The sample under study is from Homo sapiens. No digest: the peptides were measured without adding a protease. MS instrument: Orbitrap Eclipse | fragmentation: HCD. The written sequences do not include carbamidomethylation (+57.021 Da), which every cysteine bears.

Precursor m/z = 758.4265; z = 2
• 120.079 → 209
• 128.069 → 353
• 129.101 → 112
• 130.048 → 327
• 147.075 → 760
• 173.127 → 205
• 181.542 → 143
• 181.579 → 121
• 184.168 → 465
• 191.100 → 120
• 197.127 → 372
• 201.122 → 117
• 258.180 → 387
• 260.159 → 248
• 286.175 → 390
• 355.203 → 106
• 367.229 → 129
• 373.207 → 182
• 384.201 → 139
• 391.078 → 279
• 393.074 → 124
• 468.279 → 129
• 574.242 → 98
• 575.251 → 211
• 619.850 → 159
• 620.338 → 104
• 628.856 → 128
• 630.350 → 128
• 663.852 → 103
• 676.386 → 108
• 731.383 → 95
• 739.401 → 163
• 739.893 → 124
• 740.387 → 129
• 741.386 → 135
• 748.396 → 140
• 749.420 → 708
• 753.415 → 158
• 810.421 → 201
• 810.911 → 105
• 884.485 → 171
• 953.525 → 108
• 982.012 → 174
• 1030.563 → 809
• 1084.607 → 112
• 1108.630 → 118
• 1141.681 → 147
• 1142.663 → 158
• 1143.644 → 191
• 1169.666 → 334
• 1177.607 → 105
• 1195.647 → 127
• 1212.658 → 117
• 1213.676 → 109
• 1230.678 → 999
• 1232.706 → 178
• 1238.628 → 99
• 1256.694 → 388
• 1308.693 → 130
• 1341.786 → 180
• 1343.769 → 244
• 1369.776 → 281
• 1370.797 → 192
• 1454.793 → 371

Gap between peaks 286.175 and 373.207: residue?
The step is 87.032; serine (S) has residue mass 87.032 and matches it.

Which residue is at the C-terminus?
Glutamine, symbol Q.

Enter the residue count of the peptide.
It has 13 residues.

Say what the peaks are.
147.08 -> y1 +Q | 1143.64 -> y9 | 1230.68 -> y10 +S | 1343.77 -> y11 +L | 286.18 -> b3 +TAL | 373.21 -> b4 +S | 630.35 -> b6 +EK | 1369.78 -> b12 | 130.05 -> y1-NH3 | 1212.66 -> y10-H2O | 740.39 -> b7-H2O | 676.39 -> b12-H2O++ | 258.18 -> a3 | 1341.79 -> a12 | 749.42 -> p-H2O++

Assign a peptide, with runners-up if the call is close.
TALSEKQKRVVEQ (99%)

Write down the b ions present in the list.
b3, b4, b6 and b12.

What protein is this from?
PHD finger protein 21A (PHF21A, Q96BD5), residues 45 to 57.

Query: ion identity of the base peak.
The m/z 1230.678 peak is y10, meaning the last 10 residues (SEKQKRVVEQ), charge 1+.

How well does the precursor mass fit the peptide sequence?
The theoretical m/z is 758.4281, which gives an error of -2.1 ppm.